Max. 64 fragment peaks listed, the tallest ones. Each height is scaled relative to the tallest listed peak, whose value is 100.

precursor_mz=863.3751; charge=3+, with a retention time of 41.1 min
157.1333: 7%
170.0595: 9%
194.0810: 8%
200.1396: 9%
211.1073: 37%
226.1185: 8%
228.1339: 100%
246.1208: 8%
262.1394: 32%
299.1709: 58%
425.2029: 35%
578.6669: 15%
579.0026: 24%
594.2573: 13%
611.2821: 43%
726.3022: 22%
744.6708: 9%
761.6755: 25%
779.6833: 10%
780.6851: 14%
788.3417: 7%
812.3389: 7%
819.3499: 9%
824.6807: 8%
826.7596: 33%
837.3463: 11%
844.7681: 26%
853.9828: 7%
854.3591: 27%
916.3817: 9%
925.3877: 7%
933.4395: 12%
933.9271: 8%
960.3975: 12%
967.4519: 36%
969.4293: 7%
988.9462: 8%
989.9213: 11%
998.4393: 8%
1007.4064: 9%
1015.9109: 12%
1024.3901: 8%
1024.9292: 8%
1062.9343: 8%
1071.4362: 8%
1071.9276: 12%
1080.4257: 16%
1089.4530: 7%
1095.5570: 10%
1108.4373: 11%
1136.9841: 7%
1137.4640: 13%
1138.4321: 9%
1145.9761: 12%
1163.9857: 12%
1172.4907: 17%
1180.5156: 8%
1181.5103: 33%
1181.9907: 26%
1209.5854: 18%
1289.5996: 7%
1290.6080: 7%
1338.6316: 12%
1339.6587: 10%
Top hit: VQALEEANNDLENKIQDWYDK with an iron(III) ion in place of three protons (+52.911 Da); the site is not settled
Estimated confidence: very likely, 90%
Measured neutral mass: 2587.103 Da
Fragment annotation: a2 200.1396, b2-NH3 211.1073, b2 228.1339, y2 262.1394, b3 299.1709, y3 425.2029, y4-NH3 594.2573, y4 611.2821, y5 726.3022, y6-NH3 837.3463, y6 854.3591, y15²⁺ 933.4395, y7 967.4519, y16-H2O²⁺ 988.9462, y17-NH3²⁺ 1080.4257, b19²⁺ 1163.9857, y19-NH3²⁺ 1172.4907, y9 1209.5854, y10 1338.6316

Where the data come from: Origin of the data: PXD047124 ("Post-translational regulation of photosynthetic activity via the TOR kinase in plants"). Sample organism: Nicotiana benthamiana. Proteolysis: trypsin. The mass spectrometer used was Q Exactive, with HCD as the fragmentation method.